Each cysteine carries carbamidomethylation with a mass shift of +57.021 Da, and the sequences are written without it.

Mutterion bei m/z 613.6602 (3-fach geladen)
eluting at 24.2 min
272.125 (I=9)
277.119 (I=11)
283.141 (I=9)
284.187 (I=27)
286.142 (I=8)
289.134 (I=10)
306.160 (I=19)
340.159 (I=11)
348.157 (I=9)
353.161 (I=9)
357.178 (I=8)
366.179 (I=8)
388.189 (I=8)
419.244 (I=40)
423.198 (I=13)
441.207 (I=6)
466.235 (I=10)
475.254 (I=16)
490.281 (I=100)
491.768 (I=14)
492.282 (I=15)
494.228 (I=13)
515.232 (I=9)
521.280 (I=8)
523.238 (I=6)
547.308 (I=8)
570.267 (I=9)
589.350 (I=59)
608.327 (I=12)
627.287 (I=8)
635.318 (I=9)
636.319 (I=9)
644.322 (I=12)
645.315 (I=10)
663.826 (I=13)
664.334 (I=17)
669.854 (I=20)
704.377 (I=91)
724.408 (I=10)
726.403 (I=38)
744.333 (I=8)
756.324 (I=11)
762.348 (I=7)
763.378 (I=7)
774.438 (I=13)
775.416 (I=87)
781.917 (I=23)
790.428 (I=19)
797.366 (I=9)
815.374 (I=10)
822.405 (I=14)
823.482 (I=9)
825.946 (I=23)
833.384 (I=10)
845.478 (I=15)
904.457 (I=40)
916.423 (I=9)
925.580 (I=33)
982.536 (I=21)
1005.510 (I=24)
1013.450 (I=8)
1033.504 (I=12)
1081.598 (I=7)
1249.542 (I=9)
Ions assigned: 547.31 -> y5; 774.44 -> y8; 845.48 -> y9; 982.54 -> y10; 491.77 -> y10 2+; 1081.60 -> y11; 669.85 -> y14 2+; 726.40 -> y15 2+; 790.43 -> y16 2+; 825.95 -> y17 2+; 388.19 -> b4; 781.92 -> y16-NH3 2+
Suggested sequence: TSAQLDAAVHAAGVTLDAK 99%
Modified residues: none
Formula: C78H131N23O28
Monoisotopic mass: 1837.9534 Da
Backbone bonds with an ion: 9 of 18
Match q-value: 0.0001
Protein match: Oxidoreductase aldo/keto reductase family (MXAN_0678, Q1DEH7)
Protein positions: 284-302
Probable co-eluting peptide: TSTGFGPGGATEADVALMR [z=3] - 306.16 -> y2; 419.24 -> y3; 490.28 -> y4; 494.23 -> b5; 589.35 -> y5; 704.38 -> y6; 762.35 -> b9; 775.42 -> y7; 833.38 -> b10; 904.46 -> y8; 1005.51 -> y9; 1249.54 -> b14

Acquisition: The sample material stems from Myxococcus xanthus. Experimental condition: material: cells; treatment: biotin 100 µM and cephalexin 35 µg/ml; time: 4 h; medium: 1% CTT liquid medium; extract: streptavidin enrichment of biotinylated proteins, on-bead tryptic digest. Cleaved with trypsin. Acquisition details: instrument Orbitrap Exploris 480, fragmentation HCD.